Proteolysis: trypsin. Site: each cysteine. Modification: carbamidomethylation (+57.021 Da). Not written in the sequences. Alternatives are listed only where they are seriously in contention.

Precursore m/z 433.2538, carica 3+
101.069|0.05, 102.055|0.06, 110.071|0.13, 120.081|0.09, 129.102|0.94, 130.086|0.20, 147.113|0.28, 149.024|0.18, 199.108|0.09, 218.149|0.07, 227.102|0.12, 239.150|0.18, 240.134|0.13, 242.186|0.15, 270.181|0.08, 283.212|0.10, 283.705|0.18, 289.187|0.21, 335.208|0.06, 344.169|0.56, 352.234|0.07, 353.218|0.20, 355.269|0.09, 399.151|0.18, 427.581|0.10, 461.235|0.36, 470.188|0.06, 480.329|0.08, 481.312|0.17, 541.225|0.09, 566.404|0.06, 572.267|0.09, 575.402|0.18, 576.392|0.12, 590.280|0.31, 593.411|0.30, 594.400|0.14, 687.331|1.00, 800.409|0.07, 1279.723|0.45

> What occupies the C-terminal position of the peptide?
Lysine, i.e. K.

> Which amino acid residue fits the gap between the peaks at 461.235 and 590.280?
Subtraction gives 129.045, which matches the residue mass of glutamate (E) (129.043).

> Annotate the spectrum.
y1 +K at 147.113, y2 +A at 218.149, y3 +A at 289.187, y5 +GD at 461.235, y6 +E at 590.280, y7 +P at 687.331, y7 2+ at 344.169, y8 +I at 800.409, y1-H2O at 129.102, y1-NH3 at 130.086, y6-H2O at 572.267, b2-H2O at 239.150, b2-NH3 at 240.134, b2-H2O 2+ at 120.081, b3-H2O at 352.234, b3-NH3 at 353.218, b4-H2O at 480.329, b4-NH3 at 481.312, b5-H2O at 593.411, b5-NH3 at 594.400, a1 at 101.069, parent-NH3 3+ at 427.581, int(PE-CO) at 199.108, int(PE) at 227.102, int(KL) at 242.186, int(LKI) at 355.269, int(PEGD) at 399.151, int(PEGDA) at 470.188, int(PEGDAA) at 541.225, E immonium at 102.055

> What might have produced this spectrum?
QKLKIPEGDAAK 99%

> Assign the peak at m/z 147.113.
At m/z 147.113: y1, corresponding to the last residue (K), charge 1+.